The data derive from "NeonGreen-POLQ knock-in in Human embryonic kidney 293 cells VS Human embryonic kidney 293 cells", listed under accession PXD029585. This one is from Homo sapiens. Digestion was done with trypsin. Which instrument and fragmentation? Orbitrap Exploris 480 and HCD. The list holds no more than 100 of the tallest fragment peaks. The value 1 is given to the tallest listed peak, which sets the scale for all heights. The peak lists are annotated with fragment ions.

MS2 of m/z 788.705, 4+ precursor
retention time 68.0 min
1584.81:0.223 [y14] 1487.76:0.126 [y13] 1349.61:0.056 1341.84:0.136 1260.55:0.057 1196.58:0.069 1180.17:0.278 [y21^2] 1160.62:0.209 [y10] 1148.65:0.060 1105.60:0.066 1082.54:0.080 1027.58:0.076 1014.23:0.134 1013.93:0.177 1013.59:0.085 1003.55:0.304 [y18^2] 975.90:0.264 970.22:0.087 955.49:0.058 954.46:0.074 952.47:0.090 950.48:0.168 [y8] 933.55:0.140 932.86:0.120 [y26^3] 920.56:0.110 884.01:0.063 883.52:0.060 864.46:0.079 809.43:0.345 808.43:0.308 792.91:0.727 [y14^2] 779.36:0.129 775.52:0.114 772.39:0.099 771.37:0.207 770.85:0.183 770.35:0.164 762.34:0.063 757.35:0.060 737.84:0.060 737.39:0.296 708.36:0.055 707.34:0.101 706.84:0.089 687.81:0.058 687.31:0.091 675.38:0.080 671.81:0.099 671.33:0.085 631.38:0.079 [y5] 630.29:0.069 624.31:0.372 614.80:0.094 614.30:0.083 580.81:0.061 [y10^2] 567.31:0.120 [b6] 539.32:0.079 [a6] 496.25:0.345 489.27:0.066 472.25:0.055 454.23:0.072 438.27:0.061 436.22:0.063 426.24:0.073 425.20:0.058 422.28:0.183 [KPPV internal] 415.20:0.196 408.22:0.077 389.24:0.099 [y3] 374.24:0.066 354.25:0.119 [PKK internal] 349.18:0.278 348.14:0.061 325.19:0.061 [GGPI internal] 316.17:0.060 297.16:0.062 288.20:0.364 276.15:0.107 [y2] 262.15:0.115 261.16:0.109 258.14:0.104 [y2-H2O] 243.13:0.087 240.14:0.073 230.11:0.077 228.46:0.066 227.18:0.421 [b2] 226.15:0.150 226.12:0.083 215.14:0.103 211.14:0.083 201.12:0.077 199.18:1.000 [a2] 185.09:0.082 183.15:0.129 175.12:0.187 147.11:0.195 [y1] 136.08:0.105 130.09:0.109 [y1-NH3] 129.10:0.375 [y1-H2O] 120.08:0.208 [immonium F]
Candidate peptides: {"ILEGGPILPKKPPVKPPTEPIGFDLEIEK": "99%"}
Molecular formula: C149H243N33O41
Calculated monoisotopic mass: 3150.7944 Da
Matched intensity: 38%
Bonds covered: 13 of 28
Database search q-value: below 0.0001
Source protein: Targeting protein for Xklp2 (TPX2, Q9ULW0)
Location: 411-439